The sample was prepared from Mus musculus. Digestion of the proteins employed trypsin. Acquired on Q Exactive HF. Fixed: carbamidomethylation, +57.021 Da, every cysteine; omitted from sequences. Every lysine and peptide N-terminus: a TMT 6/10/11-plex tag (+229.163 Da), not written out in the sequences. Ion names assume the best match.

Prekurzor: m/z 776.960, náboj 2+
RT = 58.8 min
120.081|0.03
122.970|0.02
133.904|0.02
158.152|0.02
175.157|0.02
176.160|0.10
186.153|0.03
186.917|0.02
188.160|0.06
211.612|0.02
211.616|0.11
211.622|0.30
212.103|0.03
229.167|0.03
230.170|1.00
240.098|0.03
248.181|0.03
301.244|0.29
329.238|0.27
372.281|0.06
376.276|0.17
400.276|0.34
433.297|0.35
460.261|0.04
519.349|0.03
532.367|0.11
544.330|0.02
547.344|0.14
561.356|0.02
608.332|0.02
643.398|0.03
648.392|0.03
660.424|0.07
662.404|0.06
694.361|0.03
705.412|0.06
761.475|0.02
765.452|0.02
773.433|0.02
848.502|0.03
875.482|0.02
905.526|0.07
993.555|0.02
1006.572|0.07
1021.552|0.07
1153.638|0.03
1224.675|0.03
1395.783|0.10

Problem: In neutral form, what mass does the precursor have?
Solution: 1551.905 Da, obtained as 2 × (m/z − 1.00728).

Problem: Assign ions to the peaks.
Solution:
230.170 → intact tag
433.297 → y2
400.276 → b2
301.244 → a1
329.238 → b1
376.276 → y1
547.344 → b3
532.367 → y3
660.424 → y4
1006.572 → y8
1021.552 → b8
905.526 → y7
372.281 → a2
705.412 → b5
648.392 → b4
1224.675 → y10
643.398 → y4-NH3
848.502 → y6
120.081 → Imm-F
519.349 → a3
1153.638 → y9
993.555 → a8
875.482 → b7-H2O
761.475 → y5

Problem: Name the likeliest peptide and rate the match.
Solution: VAFTGSTQVGK 0.99

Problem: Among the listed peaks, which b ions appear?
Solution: b1, b2, b3, b4, b5 and b8.